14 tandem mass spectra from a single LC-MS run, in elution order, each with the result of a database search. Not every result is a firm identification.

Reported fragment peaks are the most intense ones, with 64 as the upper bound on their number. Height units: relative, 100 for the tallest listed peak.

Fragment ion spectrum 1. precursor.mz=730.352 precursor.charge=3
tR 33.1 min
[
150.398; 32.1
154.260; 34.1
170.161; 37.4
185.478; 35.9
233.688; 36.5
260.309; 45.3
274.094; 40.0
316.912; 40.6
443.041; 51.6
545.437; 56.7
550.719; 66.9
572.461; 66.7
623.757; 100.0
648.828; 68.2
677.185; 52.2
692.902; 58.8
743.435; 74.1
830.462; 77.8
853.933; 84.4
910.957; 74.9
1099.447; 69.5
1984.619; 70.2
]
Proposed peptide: SGSHDSRDQEFISPKEEIK (90%)
Bond coverage: 5 of 18
Assigned peaks:
623.757 b11++
743.435 y6
830.462 y7
910.957 y15++
1099.447 b10

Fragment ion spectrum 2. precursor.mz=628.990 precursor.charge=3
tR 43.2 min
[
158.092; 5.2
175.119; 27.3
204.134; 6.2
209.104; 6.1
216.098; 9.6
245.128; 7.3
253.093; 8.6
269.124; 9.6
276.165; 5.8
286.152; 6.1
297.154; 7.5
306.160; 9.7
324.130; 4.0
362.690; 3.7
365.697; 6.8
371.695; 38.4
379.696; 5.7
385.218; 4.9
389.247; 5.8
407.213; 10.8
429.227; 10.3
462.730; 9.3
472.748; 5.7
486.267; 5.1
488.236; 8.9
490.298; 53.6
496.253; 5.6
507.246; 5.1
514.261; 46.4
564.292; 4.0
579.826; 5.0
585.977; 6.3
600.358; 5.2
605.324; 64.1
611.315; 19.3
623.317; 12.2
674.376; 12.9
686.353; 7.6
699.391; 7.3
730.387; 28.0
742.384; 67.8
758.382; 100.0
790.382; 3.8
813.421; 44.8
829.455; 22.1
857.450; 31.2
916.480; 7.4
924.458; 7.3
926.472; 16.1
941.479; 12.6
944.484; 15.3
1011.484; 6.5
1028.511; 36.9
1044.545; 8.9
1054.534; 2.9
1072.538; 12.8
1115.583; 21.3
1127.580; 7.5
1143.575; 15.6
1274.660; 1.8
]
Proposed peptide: ERVEPFVSQAHDTTIR (99%)
Bond coverage: 14 of 15
Assigned peaks:
158.092 y1-NH3
175.119 y1
209.104 internal AH
216.098 internal SQ
245.128 internal PF
253.093 internal HD
269.124 b2-NH3
286.152 b2
297.154 b5-H2O++
306.160 b5++
324.130 internal AHD
362.690 y6-H2O++
371.695 y6++
379.696 b6++
385.218 b3
389.247 y3
407.213 y7++
429.227 b7++
462.730 y8-NH3++
472.748 b8++
486.267 a4
490.298 y4
496.253 b4-H2O
514.261 b4
564.292 y10++
585.977 y15+++
605.324 y5
611.315 b5
623.317 precursor-NH3+++
686.353 y12++
730.387 a6
742.384 y6
758.382 b6
790.382 b14-H2O++
813.421 y7
829.455 a7
857.450 b7
924.458 y8-NH3
926.472 b8-H2O
941.479 y8
944.484 b8
1011.484 y9-NH3
1028.511 y9
1044.545 a9
1054.534 b9-H2O
1072.538 b9
1115.583 a10
1127.580 y10
1143.575 b10

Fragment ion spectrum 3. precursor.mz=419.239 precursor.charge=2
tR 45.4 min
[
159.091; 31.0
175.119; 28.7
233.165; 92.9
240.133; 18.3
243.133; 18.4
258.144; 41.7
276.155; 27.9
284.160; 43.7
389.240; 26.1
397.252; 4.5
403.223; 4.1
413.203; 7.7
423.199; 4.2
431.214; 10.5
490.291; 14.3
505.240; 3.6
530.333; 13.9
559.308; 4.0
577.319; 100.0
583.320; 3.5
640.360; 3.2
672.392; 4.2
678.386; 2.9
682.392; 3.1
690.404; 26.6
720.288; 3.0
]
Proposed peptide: FLSTLEK (99%)
Bond coverage: 5 of 6
Assigned peaks:
233.165 a2
243.133 internal LE
258.144 y2-H2O
276.155 y2
389.240 y3
431.214 internal STLE
490.291 y4
559.308 y5-H2O
577.319 y5
672.392 y6-H2O
690.404 y6

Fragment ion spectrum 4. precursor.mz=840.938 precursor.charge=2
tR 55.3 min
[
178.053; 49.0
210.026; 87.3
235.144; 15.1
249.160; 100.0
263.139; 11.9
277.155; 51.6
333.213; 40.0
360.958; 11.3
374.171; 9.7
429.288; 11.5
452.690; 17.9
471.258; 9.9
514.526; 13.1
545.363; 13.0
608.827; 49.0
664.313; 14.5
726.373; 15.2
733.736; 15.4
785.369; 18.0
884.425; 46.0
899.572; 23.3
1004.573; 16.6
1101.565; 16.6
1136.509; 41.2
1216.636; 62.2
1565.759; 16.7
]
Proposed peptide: YLSTPDKDTDIVSVK (90%)
Bond coverage: 5 of 14
Assigned peaks:
249.160 a2
277.155 b2
333.213 y3
545.363 y5
608.827 y11++
1004.573 y9
1101.565 y10-H2O
1136.509 b10
1216.636 y11

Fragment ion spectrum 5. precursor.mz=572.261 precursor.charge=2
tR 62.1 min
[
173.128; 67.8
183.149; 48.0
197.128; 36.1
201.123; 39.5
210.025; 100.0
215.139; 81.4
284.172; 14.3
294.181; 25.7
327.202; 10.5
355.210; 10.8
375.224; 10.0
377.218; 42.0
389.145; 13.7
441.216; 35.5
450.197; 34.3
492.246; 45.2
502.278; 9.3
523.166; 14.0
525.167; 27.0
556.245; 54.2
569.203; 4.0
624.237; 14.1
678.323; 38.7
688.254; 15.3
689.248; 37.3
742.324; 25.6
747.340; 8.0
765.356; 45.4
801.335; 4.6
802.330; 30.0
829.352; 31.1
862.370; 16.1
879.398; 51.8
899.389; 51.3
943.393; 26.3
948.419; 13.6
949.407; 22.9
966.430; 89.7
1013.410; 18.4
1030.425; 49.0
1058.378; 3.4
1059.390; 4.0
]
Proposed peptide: ISNSWDM[Oxidation]FK (99%)
Bond coverage: 7 of 8
Assigned peaks:
173.128 a2
201.123 b2
294.181 y2
377.218 y3-CH4SO
389.145 internal SWD
441.216 y3
492.246 y4-CH4SO
556.245 y4
678.323 y5-CH4SO
742.324 y5
765.356 y6-CH4SO
829.352 y6
879.398 y7-CH4SO
943.393 y7
966.430 y8-CH4SO
1013.410 y8-NH3
1030.425 y8

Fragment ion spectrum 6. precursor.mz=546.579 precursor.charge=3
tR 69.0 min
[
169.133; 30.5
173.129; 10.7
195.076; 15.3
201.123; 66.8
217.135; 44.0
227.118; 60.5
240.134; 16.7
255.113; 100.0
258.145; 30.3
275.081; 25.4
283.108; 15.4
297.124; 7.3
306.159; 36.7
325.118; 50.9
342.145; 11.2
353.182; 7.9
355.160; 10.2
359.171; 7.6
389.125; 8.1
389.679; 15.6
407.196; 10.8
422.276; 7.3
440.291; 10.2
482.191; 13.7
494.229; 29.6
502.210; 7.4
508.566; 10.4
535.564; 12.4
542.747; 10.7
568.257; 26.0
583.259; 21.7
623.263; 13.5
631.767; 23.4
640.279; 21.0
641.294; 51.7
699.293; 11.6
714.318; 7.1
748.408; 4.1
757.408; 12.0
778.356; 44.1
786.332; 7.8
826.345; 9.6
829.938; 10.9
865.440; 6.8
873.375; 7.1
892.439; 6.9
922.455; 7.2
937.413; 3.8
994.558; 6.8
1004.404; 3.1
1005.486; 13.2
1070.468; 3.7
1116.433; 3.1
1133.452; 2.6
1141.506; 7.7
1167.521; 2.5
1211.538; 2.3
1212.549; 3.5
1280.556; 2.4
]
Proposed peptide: NPFNC[Carbamidomethyl]NLHFSMEK (99%)
Bond coverage: 8 of 12
Assigned peaks:
195.076 b2-NH3
258.145 y2-H2O
342.145 b3-NH3
359.171 b3
389.125 internal NC[Carbamidomethyl]N
389.679 y6++
407.196 y3
494.229 y4
502.210 internal NC[Carbamidomethyl]NL
508.566 y12+++
583.259 y9++
631.767 y10-NH3++
640.279 y10++
641.294 y5
778.356 y6
1005.486 y8

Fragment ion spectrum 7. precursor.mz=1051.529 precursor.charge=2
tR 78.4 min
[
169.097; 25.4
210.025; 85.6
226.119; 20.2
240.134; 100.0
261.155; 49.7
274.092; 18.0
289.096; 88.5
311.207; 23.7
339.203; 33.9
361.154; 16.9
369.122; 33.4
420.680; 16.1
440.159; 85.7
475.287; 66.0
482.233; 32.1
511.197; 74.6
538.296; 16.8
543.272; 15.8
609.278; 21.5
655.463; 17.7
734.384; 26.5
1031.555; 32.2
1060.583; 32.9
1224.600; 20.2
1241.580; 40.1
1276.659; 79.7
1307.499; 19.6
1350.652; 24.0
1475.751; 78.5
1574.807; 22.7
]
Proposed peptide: QC[Carbamidomethyl]PAAVAQSEGGLVC[Carbamidomethyl]VTINK (90%)
Bond coverage: 8 of 19
Assigned peaks:
169.097 internal PA
240.134 internal PAA
261.155 y2
289.096 b2
339.203 internal PAAV
361.154 internal C[Carbamidomethyl]VT
369.122 b3-NH3
440.159 b4-NH3
475.287 y4
511.197 b5-NH3
538.296 internal PAAVAQ
609.278 b6-H2O
734.384 y6
1060.583 y10
1276.659 y12
1350.652 b14-H2O
1475.751 y14
1574.807 y15

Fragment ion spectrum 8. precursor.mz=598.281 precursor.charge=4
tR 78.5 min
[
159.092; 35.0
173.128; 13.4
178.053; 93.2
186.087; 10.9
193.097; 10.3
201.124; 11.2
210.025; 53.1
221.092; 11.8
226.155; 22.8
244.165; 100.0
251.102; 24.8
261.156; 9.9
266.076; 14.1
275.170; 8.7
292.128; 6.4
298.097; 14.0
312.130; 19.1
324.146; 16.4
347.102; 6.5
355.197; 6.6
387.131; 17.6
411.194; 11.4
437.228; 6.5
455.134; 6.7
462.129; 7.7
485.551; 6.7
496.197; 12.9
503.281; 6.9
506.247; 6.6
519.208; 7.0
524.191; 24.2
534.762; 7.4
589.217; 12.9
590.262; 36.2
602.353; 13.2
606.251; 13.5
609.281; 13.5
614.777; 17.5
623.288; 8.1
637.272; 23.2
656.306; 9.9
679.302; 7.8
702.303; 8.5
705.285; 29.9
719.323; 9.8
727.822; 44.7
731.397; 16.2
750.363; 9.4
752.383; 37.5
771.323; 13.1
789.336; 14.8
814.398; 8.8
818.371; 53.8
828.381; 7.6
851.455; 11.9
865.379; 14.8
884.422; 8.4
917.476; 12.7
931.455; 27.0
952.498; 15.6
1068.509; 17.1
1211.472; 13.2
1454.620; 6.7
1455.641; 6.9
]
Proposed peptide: NGQWHLSLPEC[Carbamidomethyl]HIIDC[Carbamidomethyl]GEPK (99%)
Bond coverage: 10 of 19
Assigned peaks:
159.092 imm(W)
226.155 y2-H2O
244.165 y2
347.102 internal C[Carbamidomethyl]GE
355.197 y3-H2O
387.131 internal PEC[Carbamidomethyl]
437.228 internal WHL
462.129 internal DC[Carbamidomethyl]GE
485.551 y12+++
524.191 internal PEC[Carbamidomethyl]H
534.762 y9++
590.262 y5
614.777 y10++
637.272 internal PEC[Carbamidomethyl]HI
679.302 y11++
705.285 y6
719.323 b6-NH3
727.822 y12++
750.363 internal PEC[Carbamidomethyl]HII
818.371 y7
884.422 y15++
931.455 y8
1068.509 y9

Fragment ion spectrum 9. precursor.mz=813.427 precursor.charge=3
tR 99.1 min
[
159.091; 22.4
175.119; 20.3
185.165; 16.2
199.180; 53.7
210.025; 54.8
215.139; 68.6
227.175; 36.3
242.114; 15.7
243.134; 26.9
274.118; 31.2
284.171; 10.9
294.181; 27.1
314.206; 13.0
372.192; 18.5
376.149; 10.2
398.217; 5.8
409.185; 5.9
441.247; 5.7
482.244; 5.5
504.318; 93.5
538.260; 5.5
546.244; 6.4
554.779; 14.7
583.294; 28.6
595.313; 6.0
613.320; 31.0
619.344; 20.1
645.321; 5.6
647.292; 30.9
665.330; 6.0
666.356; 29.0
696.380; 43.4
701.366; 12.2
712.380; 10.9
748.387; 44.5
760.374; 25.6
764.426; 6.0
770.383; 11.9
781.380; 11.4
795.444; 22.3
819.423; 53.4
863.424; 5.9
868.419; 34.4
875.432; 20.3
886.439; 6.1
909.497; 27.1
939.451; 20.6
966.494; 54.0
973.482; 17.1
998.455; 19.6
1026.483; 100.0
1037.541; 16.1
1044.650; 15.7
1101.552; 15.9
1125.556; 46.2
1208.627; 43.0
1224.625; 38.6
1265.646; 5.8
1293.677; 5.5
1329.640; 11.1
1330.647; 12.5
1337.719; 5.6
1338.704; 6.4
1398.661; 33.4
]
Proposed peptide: IILTHADLTMDIQNVITHSM[Oxidation]R (99%)
Bond coverage: 12 of 20
Assigned peaks:
175.119 y1
199.180 a2
227.175 b2
409.185 y3
482.244 y4-CH4SO
546.244 y4
583.294 y5-CH4SO
647.292 y5
665.330 y11++
696.380 y6-CH4SO
760.374 y6
764.426 b7
781.380 y13++
795.444 y7-CH4SO
973.482 y8
1037.541 y9-CH4SO
1101.552 y9
1224.625 b11
1329.640 y11
1330.647 y11 isotope
1337.719 b12

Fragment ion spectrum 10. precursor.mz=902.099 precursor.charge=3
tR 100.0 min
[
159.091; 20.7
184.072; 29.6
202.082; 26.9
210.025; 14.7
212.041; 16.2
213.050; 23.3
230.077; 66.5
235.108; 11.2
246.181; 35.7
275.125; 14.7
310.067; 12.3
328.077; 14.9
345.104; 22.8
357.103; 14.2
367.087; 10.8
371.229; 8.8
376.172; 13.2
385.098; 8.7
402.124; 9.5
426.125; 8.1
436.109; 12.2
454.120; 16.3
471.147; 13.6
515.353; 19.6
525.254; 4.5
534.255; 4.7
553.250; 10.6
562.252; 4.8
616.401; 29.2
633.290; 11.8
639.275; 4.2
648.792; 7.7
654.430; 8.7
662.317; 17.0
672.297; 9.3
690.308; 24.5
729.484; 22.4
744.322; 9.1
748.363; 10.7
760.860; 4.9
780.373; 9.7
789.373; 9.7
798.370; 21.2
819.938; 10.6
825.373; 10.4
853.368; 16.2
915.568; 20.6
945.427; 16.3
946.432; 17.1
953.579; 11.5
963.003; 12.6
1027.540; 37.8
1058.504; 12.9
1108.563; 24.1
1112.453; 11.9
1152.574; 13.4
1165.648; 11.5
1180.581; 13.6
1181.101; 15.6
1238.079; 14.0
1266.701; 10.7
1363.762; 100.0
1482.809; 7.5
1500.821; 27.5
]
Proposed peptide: NDDGSYGAWTHHPTSYWLTGLVVK (99%)
Bond coverage: 14 of 23
Assigned peaks:
159.091 imm(W)
202.082 a2
213.050 b2-NH3
230.077 b2
246.181 y2
275.125 internal HH
328.077 b3-NH3
345.104 b3
371.229 internal TGLV
376.172 internal THH
385.098 b4-NH3
402.124 b4
471.147 b5-H2O
515.353 y5
562.252 internal WTHH
616.401 y6
729.484 y7
748.363 internal PTSYWL
915.568 y8
963.003 y16++
1108.563 y19++
1165.648 y10
1180.581 y21++
1266.701 y11
1363.762 y12
1482.809 y13-H2O
1500.821 y13

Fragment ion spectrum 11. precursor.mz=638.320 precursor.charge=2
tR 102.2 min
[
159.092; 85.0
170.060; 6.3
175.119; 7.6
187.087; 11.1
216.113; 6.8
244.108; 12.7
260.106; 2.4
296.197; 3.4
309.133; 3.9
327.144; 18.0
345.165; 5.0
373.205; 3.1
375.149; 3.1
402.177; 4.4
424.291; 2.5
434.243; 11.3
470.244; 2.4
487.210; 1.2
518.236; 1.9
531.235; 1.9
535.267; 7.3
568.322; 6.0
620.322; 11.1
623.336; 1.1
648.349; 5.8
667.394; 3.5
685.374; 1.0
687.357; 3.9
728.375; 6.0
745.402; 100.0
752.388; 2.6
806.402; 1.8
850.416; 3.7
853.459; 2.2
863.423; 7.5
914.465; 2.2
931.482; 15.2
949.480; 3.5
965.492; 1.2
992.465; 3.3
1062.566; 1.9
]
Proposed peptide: GTWWPLMQTR (98%)
Bond coverage: 5 of 9
Assigned peaks:
159.092 imm(W)
175.119 y1
260.106 internal MQ
327.144 b3-H2O
373.205 y6++
470.244 internal PLMQ
518.236 y4-NH3
531.235 b4
535.267 y4
648.349 y5
728.375 y6-NH3
745.402 y6
931.482 y7

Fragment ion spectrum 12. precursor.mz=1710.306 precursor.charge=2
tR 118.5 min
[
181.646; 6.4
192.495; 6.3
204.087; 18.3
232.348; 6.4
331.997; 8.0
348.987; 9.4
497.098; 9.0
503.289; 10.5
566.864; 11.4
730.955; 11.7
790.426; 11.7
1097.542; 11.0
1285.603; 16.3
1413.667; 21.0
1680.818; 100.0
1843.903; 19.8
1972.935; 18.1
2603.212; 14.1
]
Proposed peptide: WNEQGGNSLTDFVQYPAVQTSGSYMGVSQLR (60%)
Assigned peaks:
503.289 y4
790.426 y7
1097.542 y10
1285.603 y12
1413.667 y13
1680.818 y16
1843.903 y17

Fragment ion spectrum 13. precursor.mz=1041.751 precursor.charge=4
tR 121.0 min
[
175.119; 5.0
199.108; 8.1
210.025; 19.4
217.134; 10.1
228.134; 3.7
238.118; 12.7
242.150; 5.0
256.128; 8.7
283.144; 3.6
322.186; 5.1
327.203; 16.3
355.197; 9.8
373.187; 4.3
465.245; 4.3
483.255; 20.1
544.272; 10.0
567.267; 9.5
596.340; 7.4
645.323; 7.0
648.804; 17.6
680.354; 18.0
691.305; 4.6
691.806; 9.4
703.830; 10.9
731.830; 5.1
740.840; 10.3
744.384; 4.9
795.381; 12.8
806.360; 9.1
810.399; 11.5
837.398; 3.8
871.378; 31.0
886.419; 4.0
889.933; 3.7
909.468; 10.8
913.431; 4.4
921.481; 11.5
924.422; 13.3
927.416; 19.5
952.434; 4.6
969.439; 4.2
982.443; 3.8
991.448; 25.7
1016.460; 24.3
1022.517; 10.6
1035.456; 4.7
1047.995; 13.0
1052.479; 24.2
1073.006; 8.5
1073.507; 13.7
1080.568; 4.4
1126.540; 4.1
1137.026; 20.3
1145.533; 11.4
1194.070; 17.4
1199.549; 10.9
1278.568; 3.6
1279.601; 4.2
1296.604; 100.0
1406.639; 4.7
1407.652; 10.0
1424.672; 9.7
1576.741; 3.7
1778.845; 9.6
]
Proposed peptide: YKPPPNEAFTDSSHTVMEIQLPTGVQPFQEDLNMFR (90%)
Bond coverage: 15 of 35
Assigned peaks:
175.119 y1
199.108 internal PT
228.134 internal VQ
238.118 internal PTG-H2O
242.150 internal IQ
256.128 internal PTG
322.186 y2
355.197 internal PTGV
373.187 internal QPF
483.255 internal PTGVQ
567.267 y4
648.804 y10++
680.354 y5
703.830 y11-H2O++
795.381 y6
886.419 b16++
889.933 y15++
924.422 y7
1016.460 b18++
1035.456 y8-NH3
1052.479 y8
1073.006 b19++
1073.507 b19++ isotope
1137.026 b20++
1199.549 y9
1296.604 y10
1406.639 y11-H2O
1407.652 y11-NH3
1424.672 y11
1778.845 y15

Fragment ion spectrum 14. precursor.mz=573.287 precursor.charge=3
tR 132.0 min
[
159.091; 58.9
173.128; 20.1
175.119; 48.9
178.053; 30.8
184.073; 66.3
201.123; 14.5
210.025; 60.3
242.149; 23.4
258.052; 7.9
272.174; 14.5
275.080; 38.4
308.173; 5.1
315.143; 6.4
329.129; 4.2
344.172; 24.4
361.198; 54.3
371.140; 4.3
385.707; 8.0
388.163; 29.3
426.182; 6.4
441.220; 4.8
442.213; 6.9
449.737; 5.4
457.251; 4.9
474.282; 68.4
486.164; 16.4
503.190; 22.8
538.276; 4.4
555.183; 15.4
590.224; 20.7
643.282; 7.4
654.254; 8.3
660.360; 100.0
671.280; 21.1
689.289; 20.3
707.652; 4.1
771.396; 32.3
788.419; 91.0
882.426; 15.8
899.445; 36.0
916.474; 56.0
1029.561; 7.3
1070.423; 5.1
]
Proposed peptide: C[Carbamidomethyl]NLDSVLQQWIWR (99%)
Bond coverage: 11 of 12
Assigned peaks:
159.091 imm(W)
175.119 y1
242.149 internal LQ
258.052 b2-NH3
275.080 b2
315.143 internal QW
344.172 y2-NH3
361.198 y2
371.140 b3-NH3
388.163 b3
457.251 y3-NH3
474.282 y3
486.164 b4-NH3
503.190 b4
590.224 b5
660.360 y4
671.280 b6-H2O
689.289 b6
771.396 y5-NH3
788.419 y5
899.445 y6-NH3
916.474 y6
1029.561 y7

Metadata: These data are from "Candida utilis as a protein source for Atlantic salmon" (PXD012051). The specimen is from Salmo salar. The sample: material: blood plasma. The peptides come from proteins digested with trypsin. MS used: Q Exactive.